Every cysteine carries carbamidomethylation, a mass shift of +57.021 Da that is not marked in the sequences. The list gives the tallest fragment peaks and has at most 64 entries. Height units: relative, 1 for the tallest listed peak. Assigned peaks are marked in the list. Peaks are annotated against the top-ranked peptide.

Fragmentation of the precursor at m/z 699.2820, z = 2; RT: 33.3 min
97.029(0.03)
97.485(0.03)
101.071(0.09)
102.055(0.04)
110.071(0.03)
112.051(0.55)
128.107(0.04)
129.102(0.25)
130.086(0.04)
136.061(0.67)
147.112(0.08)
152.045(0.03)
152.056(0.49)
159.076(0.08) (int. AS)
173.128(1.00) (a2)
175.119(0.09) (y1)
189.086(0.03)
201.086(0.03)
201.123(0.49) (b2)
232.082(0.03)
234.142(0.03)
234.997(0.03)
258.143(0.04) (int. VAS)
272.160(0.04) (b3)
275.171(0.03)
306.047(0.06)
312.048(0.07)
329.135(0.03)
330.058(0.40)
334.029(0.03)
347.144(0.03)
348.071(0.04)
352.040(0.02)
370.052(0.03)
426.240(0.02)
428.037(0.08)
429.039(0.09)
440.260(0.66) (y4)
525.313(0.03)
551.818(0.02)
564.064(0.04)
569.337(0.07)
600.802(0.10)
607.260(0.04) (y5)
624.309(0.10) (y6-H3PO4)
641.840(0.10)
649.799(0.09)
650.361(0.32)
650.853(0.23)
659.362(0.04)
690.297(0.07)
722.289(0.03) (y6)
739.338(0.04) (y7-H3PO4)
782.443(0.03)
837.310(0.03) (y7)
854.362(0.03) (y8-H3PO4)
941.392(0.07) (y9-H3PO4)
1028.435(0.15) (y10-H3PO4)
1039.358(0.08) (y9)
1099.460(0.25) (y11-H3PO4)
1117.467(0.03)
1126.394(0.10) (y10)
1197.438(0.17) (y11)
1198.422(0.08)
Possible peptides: {"TVASSDDDS[+79.9663]PPAR": "99%"}
Calculated monoisotopic mass: 1396.5508 Da | Share of listed intensity explained: 43% | Bonds covered: 8 of 12 | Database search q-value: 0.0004 | Order not shown by the fragments: T1-V2, S5-D6, P10-A12

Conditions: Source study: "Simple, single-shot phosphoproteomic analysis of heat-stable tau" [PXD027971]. The study covers Macaca mulatta and Rattus norvegicus. Sample details: material: dorsolateral prefrontal cortex; time: 19.5 years of age; age group: aged, low tau phosphorylation; extract: heat-stable fraction, TiO2 phosphopeptide enrichment. Proteolysis: trypsin. The instrument was Q Exactive.